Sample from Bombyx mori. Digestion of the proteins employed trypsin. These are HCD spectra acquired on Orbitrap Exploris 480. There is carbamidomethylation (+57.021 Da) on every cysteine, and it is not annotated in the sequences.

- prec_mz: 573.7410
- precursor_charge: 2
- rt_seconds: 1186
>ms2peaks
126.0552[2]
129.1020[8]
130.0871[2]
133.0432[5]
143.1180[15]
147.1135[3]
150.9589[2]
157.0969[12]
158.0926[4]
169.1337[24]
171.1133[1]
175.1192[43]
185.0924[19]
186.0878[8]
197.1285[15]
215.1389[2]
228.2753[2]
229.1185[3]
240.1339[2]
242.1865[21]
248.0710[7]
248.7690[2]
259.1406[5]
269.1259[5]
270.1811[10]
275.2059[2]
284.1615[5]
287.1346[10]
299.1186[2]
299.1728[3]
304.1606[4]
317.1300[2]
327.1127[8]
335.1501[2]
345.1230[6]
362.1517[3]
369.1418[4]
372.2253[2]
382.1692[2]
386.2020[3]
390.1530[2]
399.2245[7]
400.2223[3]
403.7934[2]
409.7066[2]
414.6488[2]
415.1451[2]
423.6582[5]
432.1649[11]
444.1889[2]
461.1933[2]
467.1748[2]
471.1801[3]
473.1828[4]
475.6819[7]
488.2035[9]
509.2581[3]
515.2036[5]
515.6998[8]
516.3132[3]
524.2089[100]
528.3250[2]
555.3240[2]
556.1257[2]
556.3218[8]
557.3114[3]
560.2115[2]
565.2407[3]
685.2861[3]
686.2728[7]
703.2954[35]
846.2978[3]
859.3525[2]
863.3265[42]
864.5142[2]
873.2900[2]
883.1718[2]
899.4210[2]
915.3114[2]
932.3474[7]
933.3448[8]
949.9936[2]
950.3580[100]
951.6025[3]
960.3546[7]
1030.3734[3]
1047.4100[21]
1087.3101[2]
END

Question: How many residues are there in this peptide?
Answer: The peptide is 9 residues long.

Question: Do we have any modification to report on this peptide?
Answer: Yes - oxidation on H7.

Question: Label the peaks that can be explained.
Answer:
* 133.0432 = imm(C(cam))
* 157.0969 = int. PS-CO
* 158.0926 = y1-NH3
* 169.1337 = a2
* 175.1192 = y1
* 185.0924 = int. PS
* 197.1285 = b2
* 248.0710 = int. SC
* 284.1615 = b3
* 327.1127 = int. PSC-H2O
* 335.1501 = y2
* 345.1230 = int. PSC
* 432.1649 = y6++
* 444.1889 = b4
* 471.1801 = y3-NH3
* 473.1828 = int. PSCQ
* 475.6819 = y7++
* 488.2035 = y3
* 515.2036 = y8-H2O++
* 515.6998 = y8-NH3++
* 524.2089 = y8++
* 560.2115 = int. PSCQS
* 685.2861 = y5-H2O
* 686.2728 = y5-NH3
* 703.2954 = y5
* 846.2978 = y6-NH3
* 863.3265 = y6
* 932.3474 = y7-H2O
* 933.3448 = y7-H2O isotope
* 950.3580 = y7
* 1047.4100 = y8

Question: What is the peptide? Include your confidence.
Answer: VPSCQSH(ox)CR
Match probability: 90%
Next best: -

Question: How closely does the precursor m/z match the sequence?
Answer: Calculated m/z 573.7426 implies an error of -2.8 ppm.

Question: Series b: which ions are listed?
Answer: b2, b3 and b4.